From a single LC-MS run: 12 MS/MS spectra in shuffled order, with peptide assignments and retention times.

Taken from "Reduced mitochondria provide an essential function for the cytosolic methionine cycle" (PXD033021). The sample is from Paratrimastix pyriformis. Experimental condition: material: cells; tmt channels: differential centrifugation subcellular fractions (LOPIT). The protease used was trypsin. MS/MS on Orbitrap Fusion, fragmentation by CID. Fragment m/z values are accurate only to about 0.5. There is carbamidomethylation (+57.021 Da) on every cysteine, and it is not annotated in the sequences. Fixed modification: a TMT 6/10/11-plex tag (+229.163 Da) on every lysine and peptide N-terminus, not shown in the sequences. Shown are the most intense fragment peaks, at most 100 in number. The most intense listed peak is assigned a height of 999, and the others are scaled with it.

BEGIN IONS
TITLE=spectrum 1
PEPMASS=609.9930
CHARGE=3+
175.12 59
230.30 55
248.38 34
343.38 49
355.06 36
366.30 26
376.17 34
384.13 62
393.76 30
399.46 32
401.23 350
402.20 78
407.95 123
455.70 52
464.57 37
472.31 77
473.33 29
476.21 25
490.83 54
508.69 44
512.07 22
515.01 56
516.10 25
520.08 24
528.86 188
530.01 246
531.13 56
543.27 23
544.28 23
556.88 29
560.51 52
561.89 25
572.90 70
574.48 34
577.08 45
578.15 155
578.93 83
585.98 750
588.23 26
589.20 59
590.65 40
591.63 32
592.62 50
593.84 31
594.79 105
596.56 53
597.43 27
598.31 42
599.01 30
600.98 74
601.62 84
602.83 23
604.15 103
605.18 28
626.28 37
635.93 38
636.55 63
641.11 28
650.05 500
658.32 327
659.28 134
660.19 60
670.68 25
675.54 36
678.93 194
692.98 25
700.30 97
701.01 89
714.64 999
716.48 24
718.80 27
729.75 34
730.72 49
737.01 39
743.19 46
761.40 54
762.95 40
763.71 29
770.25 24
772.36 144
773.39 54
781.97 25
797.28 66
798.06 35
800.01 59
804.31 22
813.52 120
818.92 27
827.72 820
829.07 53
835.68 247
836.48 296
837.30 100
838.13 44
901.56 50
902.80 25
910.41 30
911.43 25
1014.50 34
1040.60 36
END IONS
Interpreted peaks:
m/z 175.12: y1
m/z 401.23: y3
m/z 402.20: y3 M+1
m/z 407.95: b5(2+)
m/z 472.31: b2
m/z 473.33: b2 M+1
m/z 528.86: b7(2+)
m/z 543.27: b3
m/z 585.98: y9(2+)
m/z 604.15: prec-H2O(3+)
m/z 650.05: b9(2+)
m/z 658.32: b4
m/z 659.28: y5
m/z 660.19: y5 M+1
m/z 678.93: y11(2+)
m/z 714.64: b10(2+)
m/z 772.36: y6
m/z 773.39: y6 M+1
m/z 827.72: b12(2+)
m/z 1014.50: y8
Possible peptides:
- LEADRLEIEEPER [secure]
tR = 80.8 min

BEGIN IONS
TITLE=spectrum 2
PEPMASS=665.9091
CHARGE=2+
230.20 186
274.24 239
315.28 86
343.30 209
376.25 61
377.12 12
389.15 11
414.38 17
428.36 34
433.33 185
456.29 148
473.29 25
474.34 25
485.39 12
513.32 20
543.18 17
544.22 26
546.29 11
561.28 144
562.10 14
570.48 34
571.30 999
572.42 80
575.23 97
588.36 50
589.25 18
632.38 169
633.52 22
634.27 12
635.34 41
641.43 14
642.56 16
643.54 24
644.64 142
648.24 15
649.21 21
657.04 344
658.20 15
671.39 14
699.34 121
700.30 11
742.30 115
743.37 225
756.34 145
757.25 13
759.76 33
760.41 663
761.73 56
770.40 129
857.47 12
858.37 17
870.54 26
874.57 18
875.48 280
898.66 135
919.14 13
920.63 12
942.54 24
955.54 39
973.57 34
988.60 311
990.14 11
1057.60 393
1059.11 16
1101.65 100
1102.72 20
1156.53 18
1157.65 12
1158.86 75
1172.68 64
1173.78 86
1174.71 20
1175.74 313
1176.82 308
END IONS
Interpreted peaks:
m/z 315.28: a1
m/z 343.30: b1
m/z 376.25: y1
m/z 377.12: y1 M+1
m/z 428.36: a2
m/z 433.33: y2
m/z 456.29: b2
m/z 544.22: y3-NH3
m/z 561.28: y3
m/z 562.10: y3 M+1
m/z 571.30: b3
m/z 572.42: b3 M+1
m/z 632.38: y4
m/z 633.52: y4 M+1
m/z 657.04: prec-H2O(2+)
m/z 699.34: b4
m/z 700.30: b4 M+1
m/z 743.37: y5-NH3
m/z 760.41: y5
m/z 770.40: b5
m/z 870.54: a6
m/z 875.48: y6
m/z 955.54: b7
m/z 988.60: y7
Possible peptides:
- LLDQAQGK [secure]
tR = 74.1 min

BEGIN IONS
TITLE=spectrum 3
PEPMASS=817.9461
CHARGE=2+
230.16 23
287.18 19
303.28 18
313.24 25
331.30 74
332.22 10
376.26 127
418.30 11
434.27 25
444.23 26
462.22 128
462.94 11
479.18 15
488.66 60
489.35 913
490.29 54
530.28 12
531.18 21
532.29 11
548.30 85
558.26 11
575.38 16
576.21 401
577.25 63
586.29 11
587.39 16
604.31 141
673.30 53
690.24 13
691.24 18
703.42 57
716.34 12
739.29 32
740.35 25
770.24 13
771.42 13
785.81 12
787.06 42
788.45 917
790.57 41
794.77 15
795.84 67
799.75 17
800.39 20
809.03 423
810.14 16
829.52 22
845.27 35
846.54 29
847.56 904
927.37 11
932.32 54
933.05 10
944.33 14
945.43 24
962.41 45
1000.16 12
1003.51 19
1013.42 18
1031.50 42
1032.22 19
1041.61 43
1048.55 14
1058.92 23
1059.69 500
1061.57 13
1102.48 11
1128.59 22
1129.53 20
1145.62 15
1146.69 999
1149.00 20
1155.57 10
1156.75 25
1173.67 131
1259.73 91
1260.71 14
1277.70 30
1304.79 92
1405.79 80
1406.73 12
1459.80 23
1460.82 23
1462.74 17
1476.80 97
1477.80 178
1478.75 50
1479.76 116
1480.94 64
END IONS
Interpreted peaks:
m/z 331.30: b1
m/z 376.26: y1
m/z 434.27: a2
m/z 444.23: b2-H2O
m/z 462.22: b2
m/z 489.35: y2
m/z 490.29: y2 M+1
m/z 548.30: a3
m/z 576.21: b3
m/z 577.25: b3 M+1
m/z 604.31: y3
m/z 673.30: b4
m/z 703.42: y4
m/z 788.45: b5
m/z 790.57: y5
m/z 809.03: prec-H2O(2+)
m/z 829.52: y6-H2O
m/z 845.27: b6
m/z 847.56: y6
m/z 932.32: b7
m/z 945.43: y7-NH3
m/z 962.41: y7
m/z 1031.50: b8
m/z 1041.61: y8-H2O
m/z 1059.69: y8
m/z 1128.59: b9-H2O
m/z 1146.69: b9
m/z 1156.75: y9-NH3
m/z 1173.67: y9
m/z 1259.73: b10
m/z 1260.71: b10 M+1
m/z 1304.79: y10
Possible peptides:
- TMNPDGSVDLK [secure]
tR = 84.3 min

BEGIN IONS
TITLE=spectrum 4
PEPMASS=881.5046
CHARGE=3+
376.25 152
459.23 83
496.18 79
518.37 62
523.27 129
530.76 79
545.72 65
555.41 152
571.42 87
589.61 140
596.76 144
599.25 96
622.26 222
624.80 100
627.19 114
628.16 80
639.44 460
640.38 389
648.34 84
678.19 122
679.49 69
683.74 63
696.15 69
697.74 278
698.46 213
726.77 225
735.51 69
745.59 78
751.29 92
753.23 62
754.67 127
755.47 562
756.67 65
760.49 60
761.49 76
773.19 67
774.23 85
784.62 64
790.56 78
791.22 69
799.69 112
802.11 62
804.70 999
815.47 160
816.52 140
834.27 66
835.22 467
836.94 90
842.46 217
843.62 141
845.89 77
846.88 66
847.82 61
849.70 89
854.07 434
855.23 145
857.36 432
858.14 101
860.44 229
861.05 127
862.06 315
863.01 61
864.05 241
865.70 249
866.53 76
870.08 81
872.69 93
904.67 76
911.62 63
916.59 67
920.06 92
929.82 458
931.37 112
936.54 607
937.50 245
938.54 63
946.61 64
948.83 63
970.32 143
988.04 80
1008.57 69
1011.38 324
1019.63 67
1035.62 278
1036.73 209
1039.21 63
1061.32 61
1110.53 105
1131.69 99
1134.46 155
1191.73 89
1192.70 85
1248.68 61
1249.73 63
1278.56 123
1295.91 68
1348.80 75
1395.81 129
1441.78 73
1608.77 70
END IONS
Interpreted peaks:
m/z 376.25: y1
m/z 518.37: y7(2+)
m/z 523.27: y2
m/z 599.25: b11(2+)
m/z 622.26: y3
m/z 624.80: y10(2+)
m/z 639.44: b12-H2O(2+)
m/z 648.34: b12(2+)
m/z 726.77: b14(2+)
m/z 751.29: y4
m/z 755.47: b6
m/z 756.67: b6 M+1
m/z 804.70: b16(2+)
m/z 842.46: b7
m/z 843.62: b7 M+1
m/z 854.07: b17(2+)
m/z 936.54: y6
m/z 937.50: y6 M+1
m/z 946.61: b19(2+)
m/z 1011.38: b20(2+)
m/z 1035.62: y7
m/z 1036.73: y7 M+1
m/z 1134.46: y8 or b22(2+)
m/z 1191.73: y9
m/z 1248.68: y10
m/z 1295.91: b12
Possible peptides:
- VAAGNLSPVASVVGGVVGQEVM[Oxidation]K [secure]
tR = 135.6 min

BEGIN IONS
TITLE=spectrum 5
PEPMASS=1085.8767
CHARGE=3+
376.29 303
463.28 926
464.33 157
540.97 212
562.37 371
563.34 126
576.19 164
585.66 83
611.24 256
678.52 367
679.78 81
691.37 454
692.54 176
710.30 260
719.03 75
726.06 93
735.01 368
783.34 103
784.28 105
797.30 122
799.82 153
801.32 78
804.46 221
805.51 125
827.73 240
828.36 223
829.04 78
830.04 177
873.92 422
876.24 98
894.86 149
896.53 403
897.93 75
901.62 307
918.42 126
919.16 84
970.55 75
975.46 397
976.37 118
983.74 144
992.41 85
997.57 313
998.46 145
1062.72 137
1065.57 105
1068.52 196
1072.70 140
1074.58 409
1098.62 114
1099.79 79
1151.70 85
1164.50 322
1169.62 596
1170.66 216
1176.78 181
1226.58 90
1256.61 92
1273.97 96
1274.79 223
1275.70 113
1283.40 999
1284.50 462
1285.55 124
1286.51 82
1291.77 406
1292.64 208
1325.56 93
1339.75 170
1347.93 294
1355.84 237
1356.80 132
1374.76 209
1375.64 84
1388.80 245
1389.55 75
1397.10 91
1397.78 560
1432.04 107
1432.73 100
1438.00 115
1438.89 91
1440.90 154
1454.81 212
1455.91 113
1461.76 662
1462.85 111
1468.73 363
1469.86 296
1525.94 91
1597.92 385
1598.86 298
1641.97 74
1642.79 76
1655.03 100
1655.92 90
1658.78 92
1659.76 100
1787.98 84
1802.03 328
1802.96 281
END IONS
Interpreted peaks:
m/z 376.29: y1
m/z 463.28: y2
m/z 464.33: y2 M+1
m/z 562.37: y3
m/z 563.34: y3 M+1
m/z 678.52: b10(2+)
m/z 691.37: y4
m/z 692.54: y4 M+1
m/z 719.03: y11-H2O(2+)
m/z 735.01: b11(2+)
m/z 783.34: b4
m/z 801.32: y12(2+)
m/z 804.46: y5
m/z 805.51: y5 M+1
m/z 830.04: y13(2+)
m/z 896.53: b5
m/z 901.62: b14(2+)
m/z 918.42: y6
m/z 975.46: y7
m/z 976.37: y7 M+1
m/z 997.57: b6
m/z 998.46: b6 M+1
m/z 1098.62: b7
m/z 1099.79: b7 M+1
m/z 1151.70: b8-H2O
m/z 1169.62: b8 or b19(2+)
m/z 1176.78: y9
m/z 1226.58: b20(2+)
m/z 1256.61: a9
m/z 1283.40: b21(2+)
m/z 1291.77: y10
m/z 1292.64: y10 M+1
m/z 1347.93: b22(2+)
m/z 1397.10: b23(2+)
m/z 1440.90: b24(2+)
m/z 1454.81: y11
m/z 1455.91: y11 M+1
m/z 1468.73: b11
m/z 1469.86: b11 M+1
m/z 1597.92: b12
m/z 1598.86: b12 M+1
m/z 1658.78: y13
m/z 1659.76: y13 M+1
m/z 1787.98: y14
m/z 1802.03: b14
m/z 1802.96: b14 M+1
Possible peptides:
- YFQDLTTADALEGFYDSNGNLEVSK [secure]
tR = 153.1 min

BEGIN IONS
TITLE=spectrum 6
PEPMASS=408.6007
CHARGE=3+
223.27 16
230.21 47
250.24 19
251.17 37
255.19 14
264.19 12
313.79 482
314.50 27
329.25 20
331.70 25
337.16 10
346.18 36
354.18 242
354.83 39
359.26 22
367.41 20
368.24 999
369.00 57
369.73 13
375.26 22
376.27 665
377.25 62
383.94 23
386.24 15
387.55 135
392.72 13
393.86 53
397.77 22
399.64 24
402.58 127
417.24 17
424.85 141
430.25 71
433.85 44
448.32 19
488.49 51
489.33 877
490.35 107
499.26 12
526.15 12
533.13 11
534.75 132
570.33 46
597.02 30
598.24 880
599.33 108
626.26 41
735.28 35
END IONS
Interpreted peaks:
m/z 313.79: y3(2+)
m/z 329.25: b1
m/z 368.24: b5(2+)
m/z 376.27: y1
m/z 377.25: y1 M+1
m/z 397.77: y5(2+)
m/z 402.58: prec-H2O(3+)
m/z 424.85: b6(2+)
m/z 430.25: b2
m/z 489.33: y2
m/z 490.35: y2 M+1
m/z 598.24: b4
m/z 599.33: b4 M+1
m/z 626.26: y3
m/z 735.28: b5
Possible peptides:
- VTPAHLK [secure]
tR = 53.3 min

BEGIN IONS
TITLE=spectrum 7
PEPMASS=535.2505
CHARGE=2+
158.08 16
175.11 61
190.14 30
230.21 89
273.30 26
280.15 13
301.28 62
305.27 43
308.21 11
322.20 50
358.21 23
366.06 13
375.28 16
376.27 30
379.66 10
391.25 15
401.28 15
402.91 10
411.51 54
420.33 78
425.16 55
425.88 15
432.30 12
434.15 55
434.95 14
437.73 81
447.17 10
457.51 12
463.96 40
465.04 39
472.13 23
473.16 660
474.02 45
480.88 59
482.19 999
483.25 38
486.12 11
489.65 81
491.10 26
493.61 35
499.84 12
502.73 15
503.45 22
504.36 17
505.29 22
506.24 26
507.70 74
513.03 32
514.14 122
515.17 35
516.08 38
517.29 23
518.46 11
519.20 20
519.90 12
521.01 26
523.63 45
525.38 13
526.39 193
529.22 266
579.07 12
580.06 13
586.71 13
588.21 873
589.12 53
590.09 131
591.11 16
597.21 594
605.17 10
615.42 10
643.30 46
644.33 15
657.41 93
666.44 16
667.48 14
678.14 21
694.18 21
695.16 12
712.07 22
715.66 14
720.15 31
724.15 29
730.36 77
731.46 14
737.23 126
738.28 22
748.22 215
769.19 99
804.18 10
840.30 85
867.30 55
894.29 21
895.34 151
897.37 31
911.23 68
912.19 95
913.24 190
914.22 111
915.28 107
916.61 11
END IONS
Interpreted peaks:
m/z 175.11: y1
m/z 301.28: b1
m/z 322.20: y2
m/z 358.21: b2
m/z 473.16: b3
m/z 474.02: b3 M+1
m/z 482.19: y3
m/z 483.25: y3 M+1
m/z 526.39: prec-H2O(2+)
m/z 588.21: b4
m/z 589.12: b4 M+1
m/z 597.21: y4
m/z 694.18: y5-H2O
m/z 748.22: b5
m/z 769.19: y6
m/z 867.30: a6
m/z 895.34: b6
Possible peptides:
- AGDDCFR [secure]
tR = 44.0 min

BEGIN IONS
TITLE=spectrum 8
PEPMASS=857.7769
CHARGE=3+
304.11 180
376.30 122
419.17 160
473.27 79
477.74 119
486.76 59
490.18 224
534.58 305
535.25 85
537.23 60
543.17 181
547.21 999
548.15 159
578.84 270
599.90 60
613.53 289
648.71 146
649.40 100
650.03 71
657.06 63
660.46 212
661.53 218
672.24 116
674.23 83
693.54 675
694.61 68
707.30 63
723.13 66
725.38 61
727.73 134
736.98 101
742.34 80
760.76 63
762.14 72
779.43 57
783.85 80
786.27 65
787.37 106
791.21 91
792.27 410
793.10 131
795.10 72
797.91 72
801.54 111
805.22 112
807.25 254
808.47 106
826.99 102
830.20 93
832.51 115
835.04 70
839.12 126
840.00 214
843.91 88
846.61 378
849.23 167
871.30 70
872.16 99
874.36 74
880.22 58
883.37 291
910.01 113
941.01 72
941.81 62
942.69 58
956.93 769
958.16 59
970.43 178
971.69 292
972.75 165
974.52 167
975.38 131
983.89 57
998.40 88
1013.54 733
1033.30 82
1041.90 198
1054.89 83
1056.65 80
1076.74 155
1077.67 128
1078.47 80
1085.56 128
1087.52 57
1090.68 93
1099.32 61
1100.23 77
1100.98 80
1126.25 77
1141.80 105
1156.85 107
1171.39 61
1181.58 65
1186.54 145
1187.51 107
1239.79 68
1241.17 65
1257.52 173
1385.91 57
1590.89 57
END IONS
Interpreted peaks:
m/z 304.11: y2
m/z 419.17: y3
m/z 490.18: y4
m/z 547.21: y5
m/z 548.15: y5 M+1
m/z 613.53: b11-H2O(2+)
m/z 693.54: b13(2+)
m/z 736.98: b14(2+)
m/z 742.34: b6
m/z 792.27: b15-H2O(2+)
m/z 801.54: b15(2+)
m/z 807.25: y7
m/z 956.93: b17(2+)
m/z 970.43: y8
m/z 1085.56: b9
m/z 1186.54: y10
m/z 1187.51: y10 M+1
m/z 1257.52: y11
Possible peptides:
- LGSALAETIASAASEYFIGADER [secure]
tR = 182.0 min

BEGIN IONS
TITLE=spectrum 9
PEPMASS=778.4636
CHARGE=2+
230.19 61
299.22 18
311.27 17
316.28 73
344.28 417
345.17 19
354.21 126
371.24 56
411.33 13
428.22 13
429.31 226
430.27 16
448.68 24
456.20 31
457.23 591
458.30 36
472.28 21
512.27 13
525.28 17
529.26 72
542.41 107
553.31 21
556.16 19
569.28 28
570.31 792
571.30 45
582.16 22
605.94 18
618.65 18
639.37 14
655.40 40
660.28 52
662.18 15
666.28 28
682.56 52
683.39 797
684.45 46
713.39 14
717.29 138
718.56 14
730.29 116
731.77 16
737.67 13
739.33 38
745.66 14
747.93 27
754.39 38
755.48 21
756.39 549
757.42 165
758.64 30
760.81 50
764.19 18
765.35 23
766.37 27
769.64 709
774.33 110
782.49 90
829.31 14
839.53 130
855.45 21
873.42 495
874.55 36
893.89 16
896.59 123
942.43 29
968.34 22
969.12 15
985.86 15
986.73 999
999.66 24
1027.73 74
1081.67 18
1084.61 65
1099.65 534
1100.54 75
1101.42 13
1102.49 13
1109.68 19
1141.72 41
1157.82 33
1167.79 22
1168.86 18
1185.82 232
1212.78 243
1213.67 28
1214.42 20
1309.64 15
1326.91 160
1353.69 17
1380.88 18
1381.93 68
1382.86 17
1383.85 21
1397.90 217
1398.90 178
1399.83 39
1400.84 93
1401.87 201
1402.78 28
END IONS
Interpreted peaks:
m/z 316.28: a1
m/z 344.28: b1
m/z 354.21: y3-NH3
m/z 371.24: y3
m/z 429.31: a2
m/z 457.23: b2
m/z 458.30: b2 M+1
m/z 472.28: y4
m/z 529.26: y5
m/z 542.41: a3
m/z 553.31: b3-NH3
m/z 570.31: b3
m/z 571.30: b3 M+1
m/z 655.40: a4
m/z 660.28: y6
m/z 666.28: b4-NH3
m/z 683.39: b4
m/z 684.45: b4 M+1
m/z 717.29: y7
m/z 765.35: b5-NH3
m/z 769.64: prec-H2O(2+)
m/z 774.33: y8
m/z 782.49: b5
m/z 839.53: b6
m/z 855.45: y9-H2O
m/z 873.42: y9
m/z 874.55: y9 M+1
m/z 896.59: b7
m/z 986.73: y10
m/z 999.66: a8
m/z 1027.73: b8
m/z 1084.61: b9
m/z 1099.65: y11
m/z 1100.54: y11 M+1
m/z 1167.79: b10-H2O
m/z 1168.86: b10-H2O M+1
m/z 1185.82: b10
m/z 1212.78: y12
m/z 1213.67: y12 M+1
m/z 1381.93: b12
m/z 1382.86: b12 M+1
Possible peptides:
- NLILVGGMGTPVR [secure]
tR = 111.4 min

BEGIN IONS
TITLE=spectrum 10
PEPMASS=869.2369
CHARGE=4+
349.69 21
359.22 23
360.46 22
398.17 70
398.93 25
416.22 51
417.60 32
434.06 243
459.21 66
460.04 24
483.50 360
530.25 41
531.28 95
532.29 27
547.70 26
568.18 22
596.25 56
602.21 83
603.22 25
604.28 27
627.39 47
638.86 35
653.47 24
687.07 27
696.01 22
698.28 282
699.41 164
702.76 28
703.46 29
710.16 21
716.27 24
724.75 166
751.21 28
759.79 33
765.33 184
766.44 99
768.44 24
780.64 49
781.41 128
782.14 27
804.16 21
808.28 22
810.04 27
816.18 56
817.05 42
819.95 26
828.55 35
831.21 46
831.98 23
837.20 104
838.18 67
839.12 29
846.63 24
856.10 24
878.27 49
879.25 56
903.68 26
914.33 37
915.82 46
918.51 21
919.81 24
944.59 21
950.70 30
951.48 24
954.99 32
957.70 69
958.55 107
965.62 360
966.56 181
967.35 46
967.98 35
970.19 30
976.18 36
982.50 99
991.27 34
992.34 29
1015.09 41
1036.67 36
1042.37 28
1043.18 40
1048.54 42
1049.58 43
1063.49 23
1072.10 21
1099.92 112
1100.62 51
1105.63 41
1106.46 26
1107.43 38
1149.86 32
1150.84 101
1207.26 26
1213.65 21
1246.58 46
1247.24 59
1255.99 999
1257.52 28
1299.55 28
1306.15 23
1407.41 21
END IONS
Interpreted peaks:
m/z 359.22: y3
m/z 416.22: y4
m/z 459.21: b3
m/z 460.04: b3 M+1
m/z 483.50: b9(2+)
m/z 531.28: y5
m/z 532.29: y5 M+1
m/z 602.21: y6
m/z 603.22: y6 M+1
m/z 627.39: b5
m/z 698.28: b6
m/z 699.41: b6 M+1
m/z 765.33: y7
m/z 766.44: y7 M+1
m/z 965.62: b9
m/z 966.56: b9 M+1
m/z 1048.54: y10
m/z 1099.92: y22(2+)
m/z 1105.63: y11
m/z 1106.46: y11 M+1
Possible peptides:
- SAAPAAPAVPITNGLPLAIDAEVGGLLYADGALR [secure]
tR = 180.2 min

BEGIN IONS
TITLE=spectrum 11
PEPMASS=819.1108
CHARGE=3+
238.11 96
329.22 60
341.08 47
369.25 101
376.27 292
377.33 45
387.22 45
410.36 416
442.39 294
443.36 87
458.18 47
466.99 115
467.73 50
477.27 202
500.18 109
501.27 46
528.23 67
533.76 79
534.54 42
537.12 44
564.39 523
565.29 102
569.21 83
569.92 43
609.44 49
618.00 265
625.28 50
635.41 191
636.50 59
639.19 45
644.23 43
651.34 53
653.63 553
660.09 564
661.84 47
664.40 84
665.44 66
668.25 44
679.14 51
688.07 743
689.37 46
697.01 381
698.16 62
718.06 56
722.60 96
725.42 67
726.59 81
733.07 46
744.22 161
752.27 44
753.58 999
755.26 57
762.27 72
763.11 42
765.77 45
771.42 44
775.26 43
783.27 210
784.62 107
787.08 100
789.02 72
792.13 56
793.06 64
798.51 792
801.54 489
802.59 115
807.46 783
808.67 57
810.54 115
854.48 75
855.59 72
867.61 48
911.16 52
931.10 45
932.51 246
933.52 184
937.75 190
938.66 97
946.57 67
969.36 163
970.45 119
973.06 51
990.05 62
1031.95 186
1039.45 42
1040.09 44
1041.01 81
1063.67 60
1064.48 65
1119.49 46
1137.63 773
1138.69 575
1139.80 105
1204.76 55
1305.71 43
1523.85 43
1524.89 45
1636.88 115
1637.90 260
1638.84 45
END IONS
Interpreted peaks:
m/z 329.22: b1
m/z 376.27: y1
m/z 377.33: y1 M+1
m/z 410.36: y6(2+)
m/z 442.39: b2
m/z 443.36: b2 M+1
m/z 466.99: y7(2+)
m/z 477.27: y2
m/z 564.39: y3
m/z 565.29: y3 M+1
m/z 618.00: b10(2+)
m/z 635.41: y4
m/z 636.50: y4 M+1
m/z 653.63: b11(2+)
m/z 660.09: y11(2+)
m/z 688.07: b12-H2O(2+)
m/z 697.01: b12(2+)
m/z 722.60: y5
m/z 725.42: b5
m/z 744.22: y13(2+)
m/z 753.58: b13-H2O(2+)
m/z 801.54: y14(2+)
m/z 854.48: b6
m/z 867.61: b15(2+)
m/z 911.16: b16(2+)
m/z 932.51: y7
m/z 933.52: y7 M+1
m/z 937.75: b17-H2O(2+)
m/z 946.57: b17(2+)
m/z 990.05: b18(2+)
m/z 1041.01: b19(2+)
m/z 1063.67: y8
m/z 1137.63: b9
m/z 1138.69: b9 M+1
m/z 1305.71: b11
m/z 1523.85: b13
m/z 1524.89: b13 M+1
m/z 1636.88: b14
Possible peptides:
- VIPGEEDPAPASMLPSASTK [secure]
tR = 116.0 min

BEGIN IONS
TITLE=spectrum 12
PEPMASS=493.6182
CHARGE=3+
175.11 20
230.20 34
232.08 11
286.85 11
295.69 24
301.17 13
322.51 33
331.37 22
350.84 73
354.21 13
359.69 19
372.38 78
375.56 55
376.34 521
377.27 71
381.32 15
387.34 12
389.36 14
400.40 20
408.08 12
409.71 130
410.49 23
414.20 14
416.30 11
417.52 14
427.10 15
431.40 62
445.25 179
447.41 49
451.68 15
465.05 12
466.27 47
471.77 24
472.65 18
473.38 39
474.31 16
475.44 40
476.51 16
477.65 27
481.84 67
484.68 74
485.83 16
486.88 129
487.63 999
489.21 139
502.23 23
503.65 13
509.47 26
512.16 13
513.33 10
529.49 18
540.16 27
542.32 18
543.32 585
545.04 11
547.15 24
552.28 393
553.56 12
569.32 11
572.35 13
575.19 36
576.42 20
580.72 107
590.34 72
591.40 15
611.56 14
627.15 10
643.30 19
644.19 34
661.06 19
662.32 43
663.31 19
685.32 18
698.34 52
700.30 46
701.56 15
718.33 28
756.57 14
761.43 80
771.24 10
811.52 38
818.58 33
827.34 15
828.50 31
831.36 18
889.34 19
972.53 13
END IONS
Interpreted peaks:
m/z 295.69: y3(2+)
m/z 376.34: y1
m/z 377.27: y1 M+1
m/z 409.71: b6(2+) or y6(2+)
m/z 445.25: b7(2+)
m/z 486.88: b8-H2O(2+)
m/z 487.63: prec-H2O(3+)
m/z 489.21: y2
m/z 543.32: b9-H2O(2+)
m/z 552.28: b9(2+)
m/z 575.19: b3
m/z 590.34: y3
m/z 591.40: y3 M+1
m/z 662.32: b4
m/z 663.31: b4 M+1
m/z 718.33: y5
m/z 761.43: b5
m/z 818.58: b6
Possible peptides:
- NCASVGATLK [secure]
tR = 66.1 min